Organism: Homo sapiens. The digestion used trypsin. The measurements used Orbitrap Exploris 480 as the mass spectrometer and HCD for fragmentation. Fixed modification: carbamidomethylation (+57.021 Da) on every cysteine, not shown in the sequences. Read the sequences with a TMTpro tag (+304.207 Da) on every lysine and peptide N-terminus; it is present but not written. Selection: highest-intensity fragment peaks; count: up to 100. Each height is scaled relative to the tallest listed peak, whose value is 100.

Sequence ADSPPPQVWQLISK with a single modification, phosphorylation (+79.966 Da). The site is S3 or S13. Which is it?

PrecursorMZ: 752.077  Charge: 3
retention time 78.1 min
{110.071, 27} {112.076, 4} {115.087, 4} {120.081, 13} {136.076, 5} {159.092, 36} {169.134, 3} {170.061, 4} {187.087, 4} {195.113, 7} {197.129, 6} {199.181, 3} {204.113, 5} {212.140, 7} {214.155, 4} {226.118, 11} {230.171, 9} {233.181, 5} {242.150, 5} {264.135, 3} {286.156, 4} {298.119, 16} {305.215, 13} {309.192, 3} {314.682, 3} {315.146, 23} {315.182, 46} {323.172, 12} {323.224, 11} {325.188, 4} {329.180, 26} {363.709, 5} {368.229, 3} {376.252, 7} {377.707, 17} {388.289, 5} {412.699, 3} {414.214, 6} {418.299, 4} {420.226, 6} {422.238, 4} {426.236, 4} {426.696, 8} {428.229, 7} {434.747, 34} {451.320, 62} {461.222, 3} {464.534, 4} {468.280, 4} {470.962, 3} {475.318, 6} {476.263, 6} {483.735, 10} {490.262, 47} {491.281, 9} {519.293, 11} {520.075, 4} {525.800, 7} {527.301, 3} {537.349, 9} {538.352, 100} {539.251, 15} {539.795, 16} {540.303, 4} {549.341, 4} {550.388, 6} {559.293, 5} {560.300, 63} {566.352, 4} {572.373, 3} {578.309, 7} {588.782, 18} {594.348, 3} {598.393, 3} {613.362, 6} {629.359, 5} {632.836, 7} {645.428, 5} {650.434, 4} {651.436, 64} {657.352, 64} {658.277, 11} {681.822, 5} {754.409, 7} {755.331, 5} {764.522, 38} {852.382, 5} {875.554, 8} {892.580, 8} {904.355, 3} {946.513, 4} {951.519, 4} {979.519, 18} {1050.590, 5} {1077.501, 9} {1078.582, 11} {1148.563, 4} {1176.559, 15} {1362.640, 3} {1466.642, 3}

The site of modification is S3; the peptide is ADS[+79.9663]PPPQVWQLISK. Ion evidence (y2 at 538.352, y3 at 651.436 and y4 at 764.522) fits S3, not S13.

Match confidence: high, 99%
Peak labels:
- y1, 451.320
- y2, 538.352
- y3, 651.436
- y4, 764.522
- y5, 892.580
- b1, 376.252
- b2, 491.281
- b3, 658.277
- b4, 755.331
- b5, 852.382
- b7, 1077.501
- b8, 1176.559
- b9, 1362.640
- y5-NH3, 875.554
- b3-H3PO4, 560.300
- b4-H3PO4, 657.352
- b5-H3PO4, 754.409
- b7-H3PO4, 979.519
- b8-H3PO4, 1078.582
- a8, 1148.563
- internal PP, 195.113
- internal QL-CO, 214.155
- internal PQ, 226.118
- internal QL, 242.150
- internal VW, 286.156
- internal WQ, 315.146
- internal PPQ, 323.172
- internal PQV, 325.188
- internal QVW, 414.214
- internal PPPQ, 420.226
- internal PPQV, 422.238
- internal WQL, 428.229
- internal PPPQV, 519.293
- internal VWQL, 527.301
- imm W, 159.092
- intact tag, 305.215